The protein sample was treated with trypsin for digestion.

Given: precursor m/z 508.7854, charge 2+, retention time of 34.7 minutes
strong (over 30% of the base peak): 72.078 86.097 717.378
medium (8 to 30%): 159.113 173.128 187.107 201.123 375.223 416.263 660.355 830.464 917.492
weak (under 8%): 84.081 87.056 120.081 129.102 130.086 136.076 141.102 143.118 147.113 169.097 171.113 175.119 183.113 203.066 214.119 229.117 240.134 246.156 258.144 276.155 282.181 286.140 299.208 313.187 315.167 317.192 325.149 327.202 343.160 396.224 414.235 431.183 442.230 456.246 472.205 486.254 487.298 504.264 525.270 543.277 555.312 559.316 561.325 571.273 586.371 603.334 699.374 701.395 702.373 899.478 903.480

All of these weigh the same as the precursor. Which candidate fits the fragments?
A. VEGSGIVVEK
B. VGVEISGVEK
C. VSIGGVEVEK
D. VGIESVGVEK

C, VSIGGVEVEK. A count of matched b and y ions gives 7 for A, 4 for B, 11 for C and 5 for D.

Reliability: 0.99
Annotation: immonium L/I at 86.097, y7 at 717.378, b2 at 187.107, a2 at 159.113, y8 at 830.464, y9 at 917.492, int(SI-CO) at 173.128, y6 at 660.355, y3 at 375.223, int(SI) at 201.123, int(GGVE) at 343.160, b3-H2O at 282.181, y2 at 276.155, int(IG) at 171.113, y4 at 504.264, y2-H2O at 258.144, int(VE) at 229.117, y1 at 147.113, y1-H2O at 129.102, b2-H2O at 169.097, int(GVE) at 286.140, b5 at 414.235, int(IG-CO) at 143.118, y4-H2O at 486.254, int(GGV) at 214.119, y5 at 603.334, immonium K-NH3 at 84.081, y1-NH3 at 130.086, int(SIGG) at 315.167, int(SI-H2O) at 183.113, int(IGGV) at 327.202, y9-H2O at 899.478, b5-H2O at 396.224